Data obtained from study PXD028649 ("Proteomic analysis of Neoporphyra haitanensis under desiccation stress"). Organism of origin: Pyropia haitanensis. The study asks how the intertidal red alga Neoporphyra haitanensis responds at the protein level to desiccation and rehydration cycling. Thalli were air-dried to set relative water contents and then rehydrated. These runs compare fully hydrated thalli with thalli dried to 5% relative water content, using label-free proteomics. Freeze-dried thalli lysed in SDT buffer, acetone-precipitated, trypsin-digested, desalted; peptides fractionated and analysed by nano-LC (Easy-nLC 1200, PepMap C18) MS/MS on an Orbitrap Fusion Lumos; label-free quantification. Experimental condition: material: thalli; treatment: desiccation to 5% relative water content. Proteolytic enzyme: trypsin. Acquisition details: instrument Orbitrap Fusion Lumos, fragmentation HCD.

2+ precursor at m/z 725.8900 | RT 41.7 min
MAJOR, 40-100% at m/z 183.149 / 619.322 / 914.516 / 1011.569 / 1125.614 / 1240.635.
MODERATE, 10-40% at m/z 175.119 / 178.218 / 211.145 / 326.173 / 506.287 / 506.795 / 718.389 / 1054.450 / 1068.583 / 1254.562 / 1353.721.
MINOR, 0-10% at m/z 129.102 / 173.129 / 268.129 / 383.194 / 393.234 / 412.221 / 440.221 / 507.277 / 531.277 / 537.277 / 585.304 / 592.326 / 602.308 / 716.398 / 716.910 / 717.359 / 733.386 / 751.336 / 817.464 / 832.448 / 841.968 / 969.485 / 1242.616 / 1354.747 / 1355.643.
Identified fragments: 175.12 = y1+, 619.32 = y5+, 718.39 = y6+, 817.46 = y7+, 914.52 = y8+, 1011.57 = y9+, 506.29 = y9++, 1068.58 = y10+, 1125.61 = y11+, 1240.64 = y12+, 1353.72 = y13+, 211.15 = b2+, 326.17 = b3+, 383.19 = b4+, 440.22 = b5+, 537.28 = b6+, 733.39 = b8+, 832.45 = b9+, 183.15 = a2+, 412.22 = a5+
Plausible peptides:
1. PIDGGPPVVPEAFR | 0.99
PTMs: none | Molecular formula: C67H103N17O19 | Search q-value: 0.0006 | Observed mass: 1449.765 Da